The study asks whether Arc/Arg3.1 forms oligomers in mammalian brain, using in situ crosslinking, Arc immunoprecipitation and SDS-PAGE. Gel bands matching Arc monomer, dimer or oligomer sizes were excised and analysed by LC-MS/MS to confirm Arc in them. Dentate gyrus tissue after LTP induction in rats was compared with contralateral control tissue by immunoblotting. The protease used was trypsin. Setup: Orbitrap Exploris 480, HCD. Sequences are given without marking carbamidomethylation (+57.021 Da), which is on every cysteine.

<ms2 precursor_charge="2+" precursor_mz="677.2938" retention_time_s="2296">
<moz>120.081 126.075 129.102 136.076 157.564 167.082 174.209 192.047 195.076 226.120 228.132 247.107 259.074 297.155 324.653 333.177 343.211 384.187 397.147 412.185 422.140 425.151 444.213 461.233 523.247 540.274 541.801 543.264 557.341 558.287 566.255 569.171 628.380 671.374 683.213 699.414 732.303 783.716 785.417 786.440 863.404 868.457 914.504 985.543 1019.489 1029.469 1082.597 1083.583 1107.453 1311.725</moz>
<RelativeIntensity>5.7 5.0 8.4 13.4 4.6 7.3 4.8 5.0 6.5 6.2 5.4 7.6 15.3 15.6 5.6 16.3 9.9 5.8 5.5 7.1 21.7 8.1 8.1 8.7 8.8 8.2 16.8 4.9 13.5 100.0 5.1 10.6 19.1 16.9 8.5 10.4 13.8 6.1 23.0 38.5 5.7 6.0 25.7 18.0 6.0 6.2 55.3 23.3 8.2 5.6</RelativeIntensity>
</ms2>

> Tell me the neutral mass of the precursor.
1352.573 Da, found by subtracting 1.00728 from the m/z and multiplying the difference by 2.

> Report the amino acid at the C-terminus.
Lysine [K].

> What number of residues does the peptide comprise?
Number of residues: 11.

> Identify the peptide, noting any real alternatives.
[-17.0265]-QM[+15.9949]YM[+15.9949]NLPQGEK
Confidence: confident
Next best: nothing close

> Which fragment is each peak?
mz,ion
129.102,y1-H2O+
136.076,imm(Y)
195.076,b2-CH4SO+
259.074,b2+
333.177,y3+
412.185,internal PQGE
422.140,b3+
425.151,internal YM[+15.9949]N
444.213,y4-NH3+
461.233,y4+
540.274,y5-H2O+
558.287,y5+
569.171,b4+
671.374,y6+
683.213,b5+
732.303,b6-CH4SO+
785.417,y7+
868.457,y8-CH4SO+
Probable co-eluting peptide: SALPAQSAATLPAR (2+), giving y3+ 343.211, y5+ 557.341, y6+ 628.380, y7+ 699.414, y9+ 914.504, y10+ 985.543, y11+ 1082.597